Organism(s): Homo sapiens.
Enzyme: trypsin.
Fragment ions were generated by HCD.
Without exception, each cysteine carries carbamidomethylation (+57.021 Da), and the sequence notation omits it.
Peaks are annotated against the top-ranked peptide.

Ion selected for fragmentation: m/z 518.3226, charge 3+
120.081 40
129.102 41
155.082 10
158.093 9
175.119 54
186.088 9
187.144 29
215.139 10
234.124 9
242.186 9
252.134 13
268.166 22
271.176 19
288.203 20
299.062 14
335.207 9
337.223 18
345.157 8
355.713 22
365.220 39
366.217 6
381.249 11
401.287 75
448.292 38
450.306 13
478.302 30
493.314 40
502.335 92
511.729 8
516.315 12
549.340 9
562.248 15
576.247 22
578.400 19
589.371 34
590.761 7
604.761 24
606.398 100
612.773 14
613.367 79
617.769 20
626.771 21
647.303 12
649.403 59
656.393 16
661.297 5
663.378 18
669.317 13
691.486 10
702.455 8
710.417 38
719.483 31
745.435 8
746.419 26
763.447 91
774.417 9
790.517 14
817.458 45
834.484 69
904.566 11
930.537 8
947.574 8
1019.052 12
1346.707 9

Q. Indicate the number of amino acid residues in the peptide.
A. Length: 14 residues.

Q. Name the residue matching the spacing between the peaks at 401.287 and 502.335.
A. That is a gap of 101.048, so it matches threonine (T) (residue mass 101.048).

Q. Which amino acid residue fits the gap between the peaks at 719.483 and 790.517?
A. The spacing of 71.034 matches alanine (A), whose residue mass is 71.037.

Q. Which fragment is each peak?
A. Imm-F = 120.081 | int(PG) = 155.082 | y1-NH3 = 158.093 | y1 = 175.119 | int(AN) = 186.088 | int(TL-CO) = 187.144 | int(TL) = 215.139 | b2 = 242.186 | int(PPG) = 252.134 | int(PGL) = 268.166 | y2-NH3 = 271.176 | y2 = 288.203 | int(LPPG) = 365.220 | int(PGLL) = 381.249 | y3 = 401.287 | int(PPGLL) = 478.302 | b5 = 493.314 | y4 = 502.335 | int(PPGLLA) = 549.340 | a6 = 578.400 | b6-NH3 = 589.371 | b6 = 606.398 | y5 = 649.403 | y12++ = 656.393 | a7 = 691.486 | b7-NH3 = 702.455 | b7 = 719.483 | y6-H2O = 745.435 | y6-NH3 = 746.419 | y6 = 763.447 | b8 = 790.517 | y7-NH3 = 817.458 | y7 = 834.484 | b9 = 904.566 | y8-NH3 = 930.537 | y8 = 947.574

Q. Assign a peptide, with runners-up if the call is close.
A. KLPPGLLANFTLLR
Probability: 99%

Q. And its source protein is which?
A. Leucine-rich alpha-2-glycoprotein (LRG1, P02750), residues 178 to 191.